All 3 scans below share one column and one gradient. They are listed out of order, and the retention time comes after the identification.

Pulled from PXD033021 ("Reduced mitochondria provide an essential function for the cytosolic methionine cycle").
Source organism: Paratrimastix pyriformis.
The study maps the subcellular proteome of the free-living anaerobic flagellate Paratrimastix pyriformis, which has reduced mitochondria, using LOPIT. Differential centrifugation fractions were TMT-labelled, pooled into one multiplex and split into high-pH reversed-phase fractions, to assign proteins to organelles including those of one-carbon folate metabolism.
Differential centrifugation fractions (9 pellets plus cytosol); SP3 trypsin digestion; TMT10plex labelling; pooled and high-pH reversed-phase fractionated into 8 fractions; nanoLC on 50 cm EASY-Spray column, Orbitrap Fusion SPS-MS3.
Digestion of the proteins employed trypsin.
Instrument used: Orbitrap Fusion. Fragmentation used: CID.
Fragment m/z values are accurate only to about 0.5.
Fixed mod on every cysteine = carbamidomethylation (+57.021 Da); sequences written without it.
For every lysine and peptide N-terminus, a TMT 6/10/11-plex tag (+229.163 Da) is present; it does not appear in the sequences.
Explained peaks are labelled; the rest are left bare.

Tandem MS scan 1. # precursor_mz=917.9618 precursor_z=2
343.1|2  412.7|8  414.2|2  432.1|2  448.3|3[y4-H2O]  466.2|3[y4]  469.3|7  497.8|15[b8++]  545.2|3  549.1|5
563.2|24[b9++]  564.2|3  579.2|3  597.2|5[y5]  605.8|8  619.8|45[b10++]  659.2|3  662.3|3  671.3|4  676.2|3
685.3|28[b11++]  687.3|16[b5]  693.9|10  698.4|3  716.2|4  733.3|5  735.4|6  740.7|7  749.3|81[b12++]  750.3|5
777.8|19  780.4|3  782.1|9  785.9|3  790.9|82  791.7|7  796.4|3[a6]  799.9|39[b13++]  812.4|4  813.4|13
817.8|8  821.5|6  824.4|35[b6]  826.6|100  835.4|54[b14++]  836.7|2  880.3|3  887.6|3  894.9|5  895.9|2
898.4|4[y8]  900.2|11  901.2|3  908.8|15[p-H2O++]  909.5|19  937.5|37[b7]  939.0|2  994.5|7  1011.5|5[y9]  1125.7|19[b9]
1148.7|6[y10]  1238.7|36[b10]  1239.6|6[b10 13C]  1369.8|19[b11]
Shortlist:
* TGNGQHIGMIMQTAF | very high, 99%
tR = 108.1 min

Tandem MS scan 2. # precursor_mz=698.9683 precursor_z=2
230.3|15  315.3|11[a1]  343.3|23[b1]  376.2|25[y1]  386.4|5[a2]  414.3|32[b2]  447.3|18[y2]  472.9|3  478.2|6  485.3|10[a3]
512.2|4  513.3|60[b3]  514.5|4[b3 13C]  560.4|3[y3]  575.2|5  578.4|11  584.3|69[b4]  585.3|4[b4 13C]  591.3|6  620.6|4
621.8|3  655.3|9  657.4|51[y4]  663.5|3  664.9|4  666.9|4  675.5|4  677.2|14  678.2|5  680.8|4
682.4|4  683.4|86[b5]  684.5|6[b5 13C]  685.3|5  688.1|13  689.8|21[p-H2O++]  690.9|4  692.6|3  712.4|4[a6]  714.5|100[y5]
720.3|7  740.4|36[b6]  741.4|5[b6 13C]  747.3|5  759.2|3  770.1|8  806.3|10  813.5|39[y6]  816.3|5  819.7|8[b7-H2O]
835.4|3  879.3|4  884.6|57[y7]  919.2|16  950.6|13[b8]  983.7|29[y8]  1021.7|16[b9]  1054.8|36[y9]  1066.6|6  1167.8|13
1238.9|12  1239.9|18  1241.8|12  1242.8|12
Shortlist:
* LAVAVGPLAK | very high, 99%
tR = 111.3 min

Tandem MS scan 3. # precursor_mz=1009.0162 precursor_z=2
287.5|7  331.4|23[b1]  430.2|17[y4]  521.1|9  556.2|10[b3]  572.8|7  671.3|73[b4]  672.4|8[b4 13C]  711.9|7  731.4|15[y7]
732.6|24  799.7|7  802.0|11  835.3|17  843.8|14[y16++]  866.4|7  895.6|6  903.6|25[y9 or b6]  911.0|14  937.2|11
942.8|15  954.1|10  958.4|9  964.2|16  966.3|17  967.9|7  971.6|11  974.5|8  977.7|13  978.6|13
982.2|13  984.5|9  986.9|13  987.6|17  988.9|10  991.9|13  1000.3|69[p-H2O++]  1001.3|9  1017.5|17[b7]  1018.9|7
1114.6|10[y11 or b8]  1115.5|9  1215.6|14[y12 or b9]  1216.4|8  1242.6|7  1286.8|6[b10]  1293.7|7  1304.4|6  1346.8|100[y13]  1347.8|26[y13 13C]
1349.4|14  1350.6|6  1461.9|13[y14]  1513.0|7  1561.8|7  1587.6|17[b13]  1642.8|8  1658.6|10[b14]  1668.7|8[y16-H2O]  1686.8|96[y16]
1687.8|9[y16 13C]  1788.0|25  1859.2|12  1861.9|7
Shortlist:
* TPQDMTNPTATAEAIAR | very high, 99%
tR = 94.4 min